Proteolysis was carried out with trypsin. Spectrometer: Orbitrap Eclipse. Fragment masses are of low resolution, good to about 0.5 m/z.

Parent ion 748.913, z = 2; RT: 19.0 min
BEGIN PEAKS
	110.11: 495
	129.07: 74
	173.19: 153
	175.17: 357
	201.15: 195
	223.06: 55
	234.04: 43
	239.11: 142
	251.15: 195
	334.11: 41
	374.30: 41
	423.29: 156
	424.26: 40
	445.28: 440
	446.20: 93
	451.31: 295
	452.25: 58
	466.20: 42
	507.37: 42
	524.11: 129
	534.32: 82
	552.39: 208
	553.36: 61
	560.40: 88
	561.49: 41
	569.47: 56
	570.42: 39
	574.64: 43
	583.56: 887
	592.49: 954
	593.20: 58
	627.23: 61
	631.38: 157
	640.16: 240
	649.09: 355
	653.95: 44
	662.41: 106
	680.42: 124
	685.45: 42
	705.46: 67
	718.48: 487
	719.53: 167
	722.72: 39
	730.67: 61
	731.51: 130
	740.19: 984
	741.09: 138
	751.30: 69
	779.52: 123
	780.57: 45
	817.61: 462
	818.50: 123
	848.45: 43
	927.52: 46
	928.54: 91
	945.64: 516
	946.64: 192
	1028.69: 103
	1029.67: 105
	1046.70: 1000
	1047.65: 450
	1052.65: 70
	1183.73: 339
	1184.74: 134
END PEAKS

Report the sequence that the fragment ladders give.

At charge 2+, a precursor m/z of 748.913 gives a neutral mass of 1495.811 Da.

y fragments, read from the C-terminus, starting with one water and one proton (19.018):
y1 175.17: +156.15 = R
y3 374.30: +199.13 = a mass that would fit A + K/Q
y4 445.28: +70.98 = A
y5 560.40: +115.12 = D
y6 631.38: +70.98 = A
y7 718.48: +87.10 = S
y8 817.61: +99.13 = V
y9 945.64: +128.03 = K/Q
y10 1046.70: +101.06 = T
y11 1183.73: +137.03 = H
Difference between MH+ and the last y ion: 313.09 = unidentified residues

b ladder (N-terminus first), start = proton (1.007):
b2 201.15: +200.14 = a mass that would fit A + E, or L/I + S, or T + V
b4 451.31: +250.16 = a mass that would fit H + L/I, or S + Y
b5 552.39: +101.08 = T
b6 680.42: +128.03 = K/Q
b7 779.52: +99.10 = V
b 1052.65: +273.13 = a mass that would fit C(+57.02) + L/I, or S + W

Between the cleavages of b 201.15 and y 1183.73, by the precursor mass: 112.95 = L/I

That gives [200.14]LHT(K/Q)VSADA[199.13]R; these steps do not settle the rest. I and L are not distinguished.

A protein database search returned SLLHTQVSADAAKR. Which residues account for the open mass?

The gap of 200.14 is SL, calculated 200.116.
The gap of 199.13 is AK, calculated 199.132.
Calculated mass 1495.811 Da; observed 1495.811 Da.

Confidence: secure, 99%
Identified fragments: 110.11 imm H, 173.19 a2, 175.17 y1, 201.15 b2, 374.30 y3, 423.29 a4, 445.28 y4, 446.20 y4 13C, 451.31 b4, 452.25 b4 13C, 524.11 y10(2+), 534.32 b5-H2O, 552.39 b5, 553.36 b5 13C, 560.40 y5, 561.49 y5 13C, 583.56 y11-H2O(2+), 592.49 y11(2+), 631.38 y6, 640.16 y12-H2O(2+), 649.09 y12(2+), 662.41 b6-H2O, 680.42 b6, 705.46 y13(2+), 718.48 y7, 719.53 y7 13C, 740.19 prec-H2O(2+), 779.52 b7, 780.57 b7 13C, 817.61 y8, 818.50 y8 13C, 848.45 b8-H2O, 927.52 y9-H2O, 928.54 y9-NH3, 945.64 y9, 946.64 y9 13C, 1028.69 y10-H2O, 1029.67 y10-NH3, 1046.70 y10, 1047.65 y10 13C, 1052.65 b10, 1183.73 y11, 1184.74 y11 13C